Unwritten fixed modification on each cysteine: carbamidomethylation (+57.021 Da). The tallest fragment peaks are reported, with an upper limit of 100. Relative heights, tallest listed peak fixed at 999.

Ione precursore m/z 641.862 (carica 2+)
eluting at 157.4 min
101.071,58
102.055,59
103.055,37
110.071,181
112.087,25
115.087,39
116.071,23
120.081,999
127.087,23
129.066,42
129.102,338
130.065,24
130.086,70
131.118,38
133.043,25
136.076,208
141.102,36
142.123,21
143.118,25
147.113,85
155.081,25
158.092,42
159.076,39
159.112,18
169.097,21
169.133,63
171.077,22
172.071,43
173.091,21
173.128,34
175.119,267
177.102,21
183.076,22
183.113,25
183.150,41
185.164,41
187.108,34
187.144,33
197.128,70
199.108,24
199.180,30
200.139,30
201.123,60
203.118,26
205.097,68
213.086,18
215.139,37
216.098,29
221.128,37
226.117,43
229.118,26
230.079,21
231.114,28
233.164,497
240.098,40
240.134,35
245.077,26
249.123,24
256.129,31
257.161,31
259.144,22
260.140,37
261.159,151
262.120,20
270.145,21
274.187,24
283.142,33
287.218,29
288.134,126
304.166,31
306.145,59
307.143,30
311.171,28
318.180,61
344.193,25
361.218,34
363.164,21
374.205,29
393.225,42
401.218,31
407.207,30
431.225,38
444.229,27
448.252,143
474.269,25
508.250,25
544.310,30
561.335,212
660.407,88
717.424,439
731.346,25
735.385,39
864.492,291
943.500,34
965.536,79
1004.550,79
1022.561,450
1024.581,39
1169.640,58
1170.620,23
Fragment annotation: y1 = 175.119 | y2 = 274.187 | y3 = 361.218 | y4 = 448.252 | y5 = 561.335 | y6 = 660.407 | y7 = 717.424 | y8 = 864.492 | y9 = 965.536 | y10 = 1022.561 | y11 = 1169.640 | b2 = 261.159 | b3 = 318.180 | y1-NH3 = 158.092 | y2-NH3 = 257.161 | y3-NH3 = 344.193 | y4-NH3 = 431.225 | y5-NH3 = 544.310 | y9-H2O^2+ = 474.269 | y10-H2O = 1004.550 | b4-H2O = 401.218 | a2 = 233.164 | internal GT = 159.076 | internal SV-CO = 159.112 | internal SV-H2O = 169.097 | internal IS-CO = 173.128 | internal FG-CO = 177.102 | internal IS-H2O = 183.113 | internal SV = 187.108 | internal IS = 201.123 | internal FG = 205.097 | internal TF-CO = 221.128 | internal TF-H2O = 231.114 | internal TF = 249.123 | internal FGT-H2O = 288.134 | internal FGV = 304.166 | internal FGT = 306.145 | internal GTFG = 363.164 | immonium R-NH3 = 112.087 | immonium F = 120.081
Candidates, best first: {"LFGTFGVISSVR": "99%"}
PTMs: none
Chemical formula: C60H95N15O16
Cleavages seen: 11 of 11
Protein: La-related protein 6 (LARP6, Q9BRS8)
Protein's organism: Homo sapiens
Measured neutral mass: 1281.709 Da

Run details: Origin (species): Homo sapiens. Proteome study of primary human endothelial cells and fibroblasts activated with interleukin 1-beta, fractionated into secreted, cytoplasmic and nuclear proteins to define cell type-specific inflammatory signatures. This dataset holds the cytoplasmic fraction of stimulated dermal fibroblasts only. The peptides result from digestion with trypsin. The peptide ions were fragmented by HCD.